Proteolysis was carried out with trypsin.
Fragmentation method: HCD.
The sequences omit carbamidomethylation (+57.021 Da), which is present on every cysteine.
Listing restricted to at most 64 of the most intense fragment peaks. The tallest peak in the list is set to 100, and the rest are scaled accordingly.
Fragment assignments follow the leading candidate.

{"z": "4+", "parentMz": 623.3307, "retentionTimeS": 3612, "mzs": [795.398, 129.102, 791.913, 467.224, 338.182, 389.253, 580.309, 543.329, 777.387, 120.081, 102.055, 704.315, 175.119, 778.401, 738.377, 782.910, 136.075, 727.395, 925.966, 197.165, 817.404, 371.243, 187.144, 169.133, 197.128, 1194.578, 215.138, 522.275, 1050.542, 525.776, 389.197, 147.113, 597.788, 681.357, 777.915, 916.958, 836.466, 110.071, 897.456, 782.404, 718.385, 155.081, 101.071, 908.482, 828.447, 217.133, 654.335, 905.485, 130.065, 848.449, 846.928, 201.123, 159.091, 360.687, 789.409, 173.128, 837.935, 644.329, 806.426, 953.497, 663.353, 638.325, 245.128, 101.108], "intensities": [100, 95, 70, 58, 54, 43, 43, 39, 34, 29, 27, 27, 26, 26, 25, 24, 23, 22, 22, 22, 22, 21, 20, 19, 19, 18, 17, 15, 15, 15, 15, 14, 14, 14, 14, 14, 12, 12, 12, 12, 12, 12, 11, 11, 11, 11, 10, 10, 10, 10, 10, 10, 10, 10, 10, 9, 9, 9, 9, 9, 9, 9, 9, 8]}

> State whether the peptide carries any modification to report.
No, there is none to report.

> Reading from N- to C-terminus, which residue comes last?
Arginine, written R.

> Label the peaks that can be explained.
101.07: imm. Q | 101.11: a1 | 102.06: imm. E | 120.08: imm. F | 136.08: imm. Y | 155.08: int(PG) | 175.12: y1 | 187.14: int(TL-28) | 197.13: int(TL-18) | 215.14: int(TL) | 338.18: y2 | 360.69: y6-18(2+) | 371.24: b3-18 | 389.20: y7-18(2+) | 389.25: b3 | 467.22: y3 | 543.33: b5 | 580.31: y4 | 681.36: y5 | 718.39: b20(3+) | 727.40: b13(2+) | 738.38: y6 | 777.39: y7-18 | 782.40: y13(2+) | 782.91: b14-18(2+) | 791.91: b14(2+) | 795.40: y7 | 837.94: y14-18(2+) | 846.93: y14(2+) | 848.45: b15(2+) | 897.46: y15(2+) | 905.49: b17(2+) | 908.48: y8 | 916.96: y16-18(2+) | 925.97: y16(2+)

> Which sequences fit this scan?
- KFLPGPGTEERLQELGGTLEYR | 99%

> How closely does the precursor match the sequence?
Calculated m/z: 623.3301; error: +0.9 ppm.

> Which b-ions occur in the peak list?
b3, b5, b13, b14, b15, b17 and b20.

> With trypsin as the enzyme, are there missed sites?
2, after K1 and R11.

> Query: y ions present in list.
y1, y2, y3, y4, y5, y6, y7, y8, y13, y14, y15 and y16.